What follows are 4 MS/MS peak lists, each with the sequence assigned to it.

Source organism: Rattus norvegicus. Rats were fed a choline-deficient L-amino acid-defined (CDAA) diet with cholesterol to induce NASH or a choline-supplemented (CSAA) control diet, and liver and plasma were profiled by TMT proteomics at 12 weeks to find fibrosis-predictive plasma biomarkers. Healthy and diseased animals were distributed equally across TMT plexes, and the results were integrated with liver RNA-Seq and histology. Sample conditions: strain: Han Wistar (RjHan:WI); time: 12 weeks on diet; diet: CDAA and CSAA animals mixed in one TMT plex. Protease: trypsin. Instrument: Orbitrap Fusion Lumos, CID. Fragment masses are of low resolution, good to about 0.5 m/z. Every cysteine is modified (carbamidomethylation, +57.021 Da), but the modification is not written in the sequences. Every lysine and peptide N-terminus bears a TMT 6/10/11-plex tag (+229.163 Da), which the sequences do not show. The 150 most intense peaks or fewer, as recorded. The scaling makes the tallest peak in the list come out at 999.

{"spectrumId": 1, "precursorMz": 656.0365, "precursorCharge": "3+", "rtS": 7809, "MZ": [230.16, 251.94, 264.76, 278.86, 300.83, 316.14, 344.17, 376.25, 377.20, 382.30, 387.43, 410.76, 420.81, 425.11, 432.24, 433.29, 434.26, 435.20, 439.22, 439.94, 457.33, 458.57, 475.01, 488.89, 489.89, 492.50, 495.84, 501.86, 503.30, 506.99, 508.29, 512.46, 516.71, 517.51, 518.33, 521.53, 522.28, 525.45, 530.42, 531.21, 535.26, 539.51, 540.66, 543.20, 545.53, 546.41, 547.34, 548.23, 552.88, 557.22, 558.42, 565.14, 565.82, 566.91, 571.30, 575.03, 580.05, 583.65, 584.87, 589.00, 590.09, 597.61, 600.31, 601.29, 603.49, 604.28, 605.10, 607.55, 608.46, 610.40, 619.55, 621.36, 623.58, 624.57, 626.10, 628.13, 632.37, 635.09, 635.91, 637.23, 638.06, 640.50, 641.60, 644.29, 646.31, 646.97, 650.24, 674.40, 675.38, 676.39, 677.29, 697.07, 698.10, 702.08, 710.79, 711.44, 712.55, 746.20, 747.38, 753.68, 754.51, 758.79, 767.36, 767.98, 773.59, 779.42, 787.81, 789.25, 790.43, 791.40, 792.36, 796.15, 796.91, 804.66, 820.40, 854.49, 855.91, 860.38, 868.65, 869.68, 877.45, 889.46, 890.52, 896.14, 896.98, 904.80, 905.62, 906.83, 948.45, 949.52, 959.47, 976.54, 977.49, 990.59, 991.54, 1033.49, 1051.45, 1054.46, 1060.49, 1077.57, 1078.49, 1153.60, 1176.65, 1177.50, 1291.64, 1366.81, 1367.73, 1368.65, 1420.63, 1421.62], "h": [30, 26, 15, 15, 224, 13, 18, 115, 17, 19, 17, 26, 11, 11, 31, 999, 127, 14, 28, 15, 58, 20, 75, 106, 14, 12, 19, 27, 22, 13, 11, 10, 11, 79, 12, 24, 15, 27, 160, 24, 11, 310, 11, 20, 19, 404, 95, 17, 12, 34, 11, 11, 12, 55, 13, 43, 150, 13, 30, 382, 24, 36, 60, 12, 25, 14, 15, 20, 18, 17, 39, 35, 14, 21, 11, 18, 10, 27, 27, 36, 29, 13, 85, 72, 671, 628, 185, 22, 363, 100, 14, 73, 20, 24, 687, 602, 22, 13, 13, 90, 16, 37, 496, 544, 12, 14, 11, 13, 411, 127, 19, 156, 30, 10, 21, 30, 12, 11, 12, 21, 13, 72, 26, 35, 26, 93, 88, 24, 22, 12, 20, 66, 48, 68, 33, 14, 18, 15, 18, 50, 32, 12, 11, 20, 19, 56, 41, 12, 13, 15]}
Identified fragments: 376.25: y1 +K, 433.29: y2 +G, 546.41: y3 +L, 675.38: y4 +E, 790.43: y5 +D, 889.46: y6 +V, 990.59: y7 +T, 1366.81: y11, 600.31: b3 +RVD, 300.83: b3++, 820.40: b5 +YG, 410.76: b5++, 439.22: b6++ +G, 976.54: b7 +V, 488.89: b7++, 1077.57: b8 +T, 539.51: b8++, 589.00: b9++ +V, 646.31: b10++ +D, 710.79: b11++ +E, 767.36: b12++ +L, 796.15: b13++ +G, 959.47: b7-NH3, 530.42: b8-H2O++, 580.05: b9-H2O++, 457.33: a2, 650.24: precursor-H2O+++, 377.20: y1 iso1, 434.26: y2 iso1, 547.34: y3 iso1, 601.29: b3 iso1, 676.39: y4 iso1, 791.40: y5 iso1, 890.52: y6 iso1, 977.49: b7 iso1, 991.54: y7 iso1, 1078.49: b8 iso1, 1367.73: y11 iso1
Matches: {"RVDYGGVTVDELGK": 0.99}
Monoisotopic mass: 1965.0937 Da | Intensity explained: 62% | Protein: Phosphatidylethanolamine-binding protein 1 (Pebp1, P31044) | Protein positions: 26-39 | Peptide ends: one end was not made by the enzyme

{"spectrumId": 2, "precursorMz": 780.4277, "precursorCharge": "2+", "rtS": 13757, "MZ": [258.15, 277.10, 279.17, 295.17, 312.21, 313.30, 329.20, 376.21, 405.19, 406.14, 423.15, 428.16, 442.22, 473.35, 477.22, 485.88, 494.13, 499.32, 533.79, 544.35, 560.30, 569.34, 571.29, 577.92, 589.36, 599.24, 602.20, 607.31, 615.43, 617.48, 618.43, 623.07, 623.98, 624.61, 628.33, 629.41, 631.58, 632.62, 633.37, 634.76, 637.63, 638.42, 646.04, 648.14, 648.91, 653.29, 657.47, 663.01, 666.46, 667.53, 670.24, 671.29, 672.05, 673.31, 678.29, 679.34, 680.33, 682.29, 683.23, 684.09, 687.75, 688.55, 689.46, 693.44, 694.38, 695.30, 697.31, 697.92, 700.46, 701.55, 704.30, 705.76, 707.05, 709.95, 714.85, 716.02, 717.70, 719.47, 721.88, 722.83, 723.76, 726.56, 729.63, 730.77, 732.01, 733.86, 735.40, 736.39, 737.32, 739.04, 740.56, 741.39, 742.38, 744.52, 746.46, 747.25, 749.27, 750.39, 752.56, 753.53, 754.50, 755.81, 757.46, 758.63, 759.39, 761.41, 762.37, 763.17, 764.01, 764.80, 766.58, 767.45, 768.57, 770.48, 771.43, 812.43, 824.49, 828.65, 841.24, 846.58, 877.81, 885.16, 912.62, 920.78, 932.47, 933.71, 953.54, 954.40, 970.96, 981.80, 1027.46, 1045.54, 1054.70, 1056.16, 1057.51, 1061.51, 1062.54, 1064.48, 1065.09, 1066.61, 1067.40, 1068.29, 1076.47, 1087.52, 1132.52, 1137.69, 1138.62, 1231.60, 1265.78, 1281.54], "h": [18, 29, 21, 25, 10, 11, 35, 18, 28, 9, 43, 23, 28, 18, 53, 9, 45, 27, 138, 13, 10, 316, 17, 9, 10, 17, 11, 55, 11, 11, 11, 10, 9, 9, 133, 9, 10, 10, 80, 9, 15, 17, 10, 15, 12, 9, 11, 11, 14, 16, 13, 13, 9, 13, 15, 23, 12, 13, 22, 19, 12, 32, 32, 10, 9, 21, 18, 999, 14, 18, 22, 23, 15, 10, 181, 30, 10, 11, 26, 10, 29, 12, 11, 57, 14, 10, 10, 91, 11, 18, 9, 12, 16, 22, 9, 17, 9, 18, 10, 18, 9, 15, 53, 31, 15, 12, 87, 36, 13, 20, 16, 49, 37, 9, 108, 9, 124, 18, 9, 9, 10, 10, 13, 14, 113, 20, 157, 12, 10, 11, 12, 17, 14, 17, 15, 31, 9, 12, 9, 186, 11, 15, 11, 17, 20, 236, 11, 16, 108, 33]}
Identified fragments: 295.17: y2 +EF, 423.15: y3 +Q, 494.13: y4 +A, 607.31: y5 +L, 736.39: y6 +E, 932.47: y8 +PV, 1061.51: y9 +E, 329.20: b1 +V, 428.16: b2 +V, 499.32: b3 +A, 628.33: b4 +E, 824.49: b6 +PV, 953.54: b7 +E, 1066.61: b8 +L, 1137.69: b9 +A, 1265.78: b10 +Q, 277.10: y2-H2O, 405.19: y3-H2O, 477.22: y4-NH3, 771.43: precursor-H2O++, 406.14: y3-H2O iso1, 629.41: b4 iso1, 737.32: y6 iso1, 954.40: b7 iso1, 1062.54: y9 iso1, 1138.62: b9 iso1
Matches: {"VVAEPVELAQEF": 0.99}
Monoisotopic mass: 1558.8446 Da | Intensity explained: 32% | Protein: NADH dehydrogenase [ubiquinone] iron-sulfur protein 3, mitochondrial (Ndufs3, D3ZG43) | Protein positions: 300-311 | Peptide ends: one end was not made by the enzyme

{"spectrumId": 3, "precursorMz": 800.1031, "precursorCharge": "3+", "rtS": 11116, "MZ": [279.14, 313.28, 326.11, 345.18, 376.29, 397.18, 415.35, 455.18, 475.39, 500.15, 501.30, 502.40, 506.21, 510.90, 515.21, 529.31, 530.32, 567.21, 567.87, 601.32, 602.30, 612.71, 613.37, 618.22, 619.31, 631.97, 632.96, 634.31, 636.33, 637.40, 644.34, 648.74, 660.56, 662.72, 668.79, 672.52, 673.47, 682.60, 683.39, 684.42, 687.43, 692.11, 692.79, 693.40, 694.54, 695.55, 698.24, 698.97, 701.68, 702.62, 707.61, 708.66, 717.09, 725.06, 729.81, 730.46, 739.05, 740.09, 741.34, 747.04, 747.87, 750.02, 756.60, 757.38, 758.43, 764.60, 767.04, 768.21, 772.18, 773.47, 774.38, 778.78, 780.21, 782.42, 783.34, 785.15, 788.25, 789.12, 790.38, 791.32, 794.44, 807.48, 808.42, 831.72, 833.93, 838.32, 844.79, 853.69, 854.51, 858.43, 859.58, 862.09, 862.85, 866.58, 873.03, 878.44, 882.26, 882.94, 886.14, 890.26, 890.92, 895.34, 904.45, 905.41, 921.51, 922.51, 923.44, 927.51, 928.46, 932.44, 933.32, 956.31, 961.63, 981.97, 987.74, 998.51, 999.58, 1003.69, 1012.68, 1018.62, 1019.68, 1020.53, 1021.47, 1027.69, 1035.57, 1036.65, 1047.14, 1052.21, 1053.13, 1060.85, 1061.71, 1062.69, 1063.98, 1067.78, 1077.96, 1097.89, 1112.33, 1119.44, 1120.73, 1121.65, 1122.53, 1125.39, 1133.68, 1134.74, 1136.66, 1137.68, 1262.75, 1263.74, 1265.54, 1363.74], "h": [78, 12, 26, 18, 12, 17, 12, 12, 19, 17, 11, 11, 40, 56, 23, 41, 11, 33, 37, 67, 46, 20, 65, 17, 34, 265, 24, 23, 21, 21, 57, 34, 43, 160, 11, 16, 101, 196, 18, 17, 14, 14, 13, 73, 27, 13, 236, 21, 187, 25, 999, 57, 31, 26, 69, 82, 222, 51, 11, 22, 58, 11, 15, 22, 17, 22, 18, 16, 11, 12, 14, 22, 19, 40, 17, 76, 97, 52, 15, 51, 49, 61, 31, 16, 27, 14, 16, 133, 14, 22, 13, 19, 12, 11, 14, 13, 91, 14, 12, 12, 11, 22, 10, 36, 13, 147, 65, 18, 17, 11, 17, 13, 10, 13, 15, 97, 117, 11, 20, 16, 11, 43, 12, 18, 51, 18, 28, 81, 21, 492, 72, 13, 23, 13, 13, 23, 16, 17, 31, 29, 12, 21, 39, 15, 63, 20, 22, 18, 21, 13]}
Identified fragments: 279.14: y2 +PY, 636.33: y3 +K, 693.40: y4 +G, 807.48: y5 +N, 922.51: y6 +D, 1035.57: y7 +L, 1136.66: y8 +T, 1265.54: y9 +E, 1020.53: b7, 1133.68: b8 +L, 1262.75: b9 +E, 631.97: b9++, 682.60: b10++ +T, 739.05: b11++ +L, 853.69: b13++ +DN, 882.26: b14++ +G, 1060.85: b15++ +K, 707.61: b15+++, 673.47: b10-H2O++, 788.25: b12-NH3++, 694.54: y4 iso1, 808.42: y5 iso1, 923.44: y6 iso1, 1021.47: b7 iso1, 1036.65: y7 iso1, 1134.74: b8 iso1, 1137.68: y8 iso1, 1263.74: b9 iso1
Matches: {"DRTYLAALETLDNGKPY": 0.99}
Monoisotopic mass: 2397.2946 Da | Intensity explained: 48% | Protein: Aldehyde dehydrogenase, mitochondrial (Aldh2, P11884) | Protein positions: 117-133 | Peptide ends: one end was not made by the enzyme

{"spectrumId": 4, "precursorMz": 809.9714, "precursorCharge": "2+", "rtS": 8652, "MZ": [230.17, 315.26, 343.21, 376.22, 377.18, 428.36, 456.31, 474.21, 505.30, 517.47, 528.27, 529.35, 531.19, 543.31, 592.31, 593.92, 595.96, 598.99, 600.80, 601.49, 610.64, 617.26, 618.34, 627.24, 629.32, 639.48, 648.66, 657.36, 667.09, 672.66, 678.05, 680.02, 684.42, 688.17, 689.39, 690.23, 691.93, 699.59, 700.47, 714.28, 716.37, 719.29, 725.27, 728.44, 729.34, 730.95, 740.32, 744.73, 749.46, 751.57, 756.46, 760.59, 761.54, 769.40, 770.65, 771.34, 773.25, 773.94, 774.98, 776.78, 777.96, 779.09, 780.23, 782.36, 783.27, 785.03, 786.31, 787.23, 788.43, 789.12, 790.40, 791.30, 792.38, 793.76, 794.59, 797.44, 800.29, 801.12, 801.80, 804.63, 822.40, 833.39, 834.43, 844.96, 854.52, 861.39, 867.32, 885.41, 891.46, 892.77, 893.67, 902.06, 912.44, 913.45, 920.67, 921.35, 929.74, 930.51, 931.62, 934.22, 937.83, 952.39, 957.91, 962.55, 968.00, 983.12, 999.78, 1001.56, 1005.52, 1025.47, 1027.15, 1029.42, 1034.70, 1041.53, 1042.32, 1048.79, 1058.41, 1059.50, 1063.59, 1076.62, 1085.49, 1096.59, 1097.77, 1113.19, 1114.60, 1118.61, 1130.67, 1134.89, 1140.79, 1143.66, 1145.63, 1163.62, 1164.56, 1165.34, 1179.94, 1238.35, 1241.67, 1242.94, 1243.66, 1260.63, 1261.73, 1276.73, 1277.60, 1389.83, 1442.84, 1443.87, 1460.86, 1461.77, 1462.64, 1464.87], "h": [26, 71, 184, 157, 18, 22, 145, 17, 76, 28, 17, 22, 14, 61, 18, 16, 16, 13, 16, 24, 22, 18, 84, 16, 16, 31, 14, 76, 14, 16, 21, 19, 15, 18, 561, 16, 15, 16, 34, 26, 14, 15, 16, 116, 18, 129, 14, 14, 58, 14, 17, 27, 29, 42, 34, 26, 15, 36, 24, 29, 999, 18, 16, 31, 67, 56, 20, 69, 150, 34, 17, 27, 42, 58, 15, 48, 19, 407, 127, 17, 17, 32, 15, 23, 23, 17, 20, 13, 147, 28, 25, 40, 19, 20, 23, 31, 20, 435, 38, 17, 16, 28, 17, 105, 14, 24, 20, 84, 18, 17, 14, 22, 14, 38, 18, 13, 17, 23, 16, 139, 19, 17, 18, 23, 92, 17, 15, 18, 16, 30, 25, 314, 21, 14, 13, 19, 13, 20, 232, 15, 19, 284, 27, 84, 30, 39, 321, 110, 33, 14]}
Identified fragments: 376.22: y1 +K, 505.30: y2 +E, 618.34: y3 +L, 689.39: y4 +A, 891.46: y6 +SD, 962.55: y7 +A, 1076.62: y8 +N, 1163.62: y9 +S, 1276.73: y10 +I, 343.21: b1 +L, 456.31: b2 +I, 543.31: b3 +S, 657.36: b4 +N, 728.44: b5 +A, 930.51: b7 +SD, 1001.56: b8 +A, 1114.60: b9 +L, 1243.66: b10 +E, 1059.50: y8-NH3, 1145.63: y9-H2O, 639.48: b4-H2O, 797.44: b6-H2O, 913.45: b7-NH3, 315.26: a1, 428.36: a2, 700.47: a5, 801.12: precursor-H2O++, 801.80: precursor-NH3++, 377.18: y1 iso1, 690.23: y4 iso1, 729.34: b5 iso1, 931.62: b7 iso1, 1164.56: y9 iso1, 1277.60: y10 iso1
Matches: {"LISNASDALEK": 0.99}
Monoisotopic mass: 1617.9343 Da | Intensity explained: 50% | Protein: Heat shock protein 75 kDa, mitochondrial (Trap1, Q5XHZ0) | Protein positions: 118-128 | Peptide ends: one end was not made by the enzyme